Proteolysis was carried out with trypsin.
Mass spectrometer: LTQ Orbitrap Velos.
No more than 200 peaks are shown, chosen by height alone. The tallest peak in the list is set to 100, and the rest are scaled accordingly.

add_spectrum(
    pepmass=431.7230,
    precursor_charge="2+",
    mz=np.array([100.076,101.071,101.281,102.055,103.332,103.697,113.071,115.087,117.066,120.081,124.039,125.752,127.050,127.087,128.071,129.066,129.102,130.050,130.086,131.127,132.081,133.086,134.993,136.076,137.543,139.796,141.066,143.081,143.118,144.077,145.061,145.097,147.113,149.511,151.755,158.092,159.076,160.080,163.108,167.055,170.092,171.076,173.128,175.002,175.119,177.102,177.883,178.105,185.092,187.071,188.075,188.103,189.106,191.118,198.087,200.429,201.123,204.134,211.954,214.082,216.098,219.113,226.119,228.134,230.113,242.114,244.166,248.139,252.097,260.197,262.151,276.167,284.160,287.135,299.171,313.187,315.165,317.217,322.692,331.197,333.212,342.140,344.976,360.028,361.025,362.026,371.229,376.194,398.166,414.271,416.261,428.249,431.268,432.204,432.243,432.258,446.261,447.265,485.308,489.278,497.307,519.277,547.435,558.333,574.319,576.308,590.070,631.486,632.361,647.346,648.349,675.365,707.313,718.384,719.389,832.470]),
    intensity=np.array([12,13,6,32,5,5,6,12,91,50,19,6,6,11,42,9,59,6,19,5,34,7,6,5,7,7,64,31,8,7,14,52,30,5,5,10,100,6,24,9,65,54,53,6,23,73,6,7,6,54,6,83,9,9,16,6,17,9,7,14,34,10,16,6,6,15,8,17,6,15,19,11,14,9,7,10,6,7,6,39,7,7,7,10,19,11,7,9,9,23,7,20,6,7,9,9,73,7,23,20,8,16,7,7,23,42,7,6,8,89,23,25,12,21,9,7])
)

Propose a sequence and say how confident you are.
(+57.02)-SAASLNSR
Match probability: 85%
Runners-up: none close

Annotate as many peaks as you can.
mz,ion
117.07,a1
145.06,b1
158.09,y1-NH3
175.12,y1
188.10,a2
189.11,a2 iso1
198.09,b2-H2O
216.10,b2
230.11,int AAS
262.15,y2
287.14,b3
315.17,int SLN
376.19,y3
489.28,y4
576.31,y5
647.35,y6
648.35,y6 iso1
718.38,y7
719.39,y7 iso1

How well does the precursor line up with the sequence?
+1.2 ppm, based on a calculated m/z of 431.7225.

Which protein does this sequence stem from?
Serine protease 1 (PRSS1, P00760, Bos taurus), residues 115 to 122.